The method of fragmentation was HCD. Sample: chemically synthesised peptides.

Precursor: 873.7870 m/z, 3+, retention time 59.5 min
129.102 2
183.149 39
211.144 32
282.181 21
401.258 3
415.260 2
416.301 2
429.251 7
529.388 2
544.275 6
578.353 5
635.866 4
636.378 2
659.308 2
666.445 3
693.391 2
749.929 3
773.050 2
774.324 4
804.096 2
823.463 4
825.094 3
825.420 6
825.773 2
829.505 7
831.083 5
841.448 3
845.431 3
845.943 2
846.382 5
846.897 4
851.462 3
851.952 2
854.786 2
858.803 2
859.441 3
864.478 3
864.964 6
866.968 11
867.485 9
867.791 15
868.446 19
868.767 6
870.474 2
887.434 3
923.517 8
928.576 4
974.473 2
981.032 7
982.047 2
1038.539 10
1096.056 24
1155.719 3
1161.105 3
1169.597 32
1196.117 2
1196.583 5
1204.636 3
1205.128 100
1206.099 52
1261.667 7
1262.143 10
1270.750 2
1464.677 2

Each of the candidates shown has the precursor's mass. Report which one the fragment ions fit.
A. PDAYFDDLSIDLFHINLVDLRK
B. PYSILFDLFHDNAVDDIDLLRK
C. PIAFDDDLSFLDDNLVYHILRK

Option: C; peptide: PIAFDDDLSFLDDNLVYHILRK. Matched ions (b and y): 2 for A, 3 for B and 28 for C.

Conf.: confident, 99%
Fragment ions: 416.301 is y3 +LRK, 529.388 is y4 +I, 666.445 is y5 +H, 829.505 is y6 +Y, 415.260 is y6(2+), 928.576 is y7 +V, 1155.719 is y9 +NL, 578.353 is y9(2+), 1270.750 is y10 +D, 635.866 is y10(2+), 693.391 is y11(2+) +D, 749.929 is y12(2+) +L, 823.463 is y13(2+) +F, 866.968 is y14(2+) +S, 923.517 is y15(2+) +L, 981.032 is y16(2+) +D, 1038.539 is y17(2+) +D, 1096.056 is y18(2+) +D, 1169.597 is y19(2+) +F, 1205.128 is y20(2+) +A, 1261.667 is y21(2+) +I, 211.144 is b2 +PI, 282.181 is b3 +A, 429.251 is b4 +F, 544.275 is b5 +D, 659.308 is b6 +D, 774.324 is b7 +D, 1464.677 is b13, 129.102 is y1-18, 1196.117 is y20-18(2+), 1196.583 is y20-17(2+), 183.149 is a2, 401.258 is a4, 867.791 is prec-18(3+)